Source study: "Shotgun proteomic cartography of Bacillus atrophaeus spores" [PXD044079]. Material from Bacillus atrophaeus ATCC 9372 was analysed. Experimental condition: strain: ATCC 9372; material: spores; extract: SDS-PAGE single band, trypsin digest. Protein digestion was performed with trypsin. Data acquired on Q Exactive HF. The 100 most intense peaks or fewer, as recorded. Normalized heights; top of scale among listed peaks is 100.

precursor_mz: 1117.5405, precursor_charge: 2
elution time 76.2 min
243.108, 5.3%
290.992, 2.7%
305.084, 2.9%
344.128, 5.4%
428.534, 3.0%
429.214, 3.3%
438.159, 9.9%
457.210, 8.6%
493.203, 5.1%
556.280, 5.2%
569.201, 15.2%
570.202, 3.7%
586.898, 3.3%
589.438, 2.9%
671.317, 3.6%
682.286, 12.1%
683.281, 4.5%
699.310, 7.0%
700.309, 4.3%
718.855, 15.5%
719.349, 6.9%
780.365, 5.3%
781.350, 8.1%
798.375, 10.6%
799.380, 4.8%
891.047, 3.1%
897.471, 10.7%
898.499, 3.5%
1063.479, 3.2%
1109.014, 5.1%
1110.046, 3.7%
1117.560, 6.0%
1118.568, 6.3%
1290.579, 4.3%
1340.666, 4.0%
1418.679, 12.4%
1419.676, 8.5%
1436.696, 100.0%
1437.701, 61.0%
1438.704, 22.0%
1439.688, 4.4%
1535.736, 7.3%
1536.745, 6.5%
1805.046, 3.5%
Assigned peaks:
  897.47 y8
  1436.70 y13
  718.86 y13 2+
  1535.74 y14 +V
  243.11 b2 +QN
  699.31 b6
  798.38 b7 +V
  1418.68 y13-H2O
  438.16 b4-NH3
  569.20 b5-NH3
  682.29 b6-NH3
  780.37 b7-H2O
  781.35 b7-NH3
  671.32 a6
  1109.01 precursor-NH3 2+
  344.13 PDM internal
  457.21 PDML internal
  556.28 PDMLV internal
  570.20 b5-NH3 M+1
  700.31 b6 M+1
  799.38 b7 M+1
  1419.68 y13-H2O M+1
  1437.70 y13 M+1
  1438.70 y13 M+2
  1536.75 y14 M+1
Leading candidate: QNPDMLVPPETDHGTVENLK, probability 0.60; else anything else, probability 0.40